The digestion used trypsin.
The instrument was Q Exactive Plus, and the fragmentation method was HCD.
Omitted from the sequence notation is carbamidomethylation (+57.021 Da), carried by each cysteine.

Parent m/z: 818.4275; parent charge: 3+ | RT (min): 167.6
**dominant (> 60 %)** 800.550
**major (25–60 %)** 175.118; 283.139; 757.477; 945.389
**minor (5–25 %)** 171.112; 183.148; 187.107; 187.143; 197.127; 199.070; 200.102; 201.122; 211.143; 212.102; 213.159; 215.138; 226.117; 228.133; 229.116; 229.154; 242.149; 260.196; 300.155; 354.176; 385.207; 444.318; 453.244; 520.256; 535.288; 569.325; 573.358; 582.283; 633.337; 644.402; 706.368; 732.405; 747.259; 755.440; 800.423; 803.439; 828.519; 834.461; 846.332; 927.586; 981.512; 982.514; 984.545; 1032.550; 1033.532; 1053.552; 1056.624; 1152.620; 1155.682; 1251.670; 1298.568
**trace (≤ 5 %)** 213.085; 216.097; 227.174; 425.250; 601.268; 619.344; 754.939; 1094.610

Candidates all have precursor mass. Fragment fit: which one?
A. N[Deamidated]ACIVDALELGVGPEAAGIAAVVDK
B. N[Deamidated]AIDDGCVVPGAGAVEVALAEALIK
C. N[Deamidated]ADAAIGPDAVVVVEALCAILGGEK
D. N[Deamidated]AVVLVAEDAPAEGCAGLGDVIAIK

N[Deamidated]AIDDGCVVPGAGAVEVALAEALIK, option B.

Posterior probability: 0.95
Fragment assignments: 260.20 = y2, 187.14 = y3++, 444.32 = y4, 573.36 = y5, 644.40 = y6, 757.48 = y7, 828.52 = y8, 927.59 = y9, 1056.62 = y10, 1155.68 = y11, 754.94 = y16++, 300.16 = b3, 747.26 = b7, 846.33 = b8, 945.39 = b9, 1298.57 = b14, 200.10 = AGA internal, 226.12 = PGA internal, 228.13 = GAV internal, 283.14 = PGAG internal, 354.18 = PGAGA internal, 385.21 = ALAE internal, 453.24 = PGAGAV internal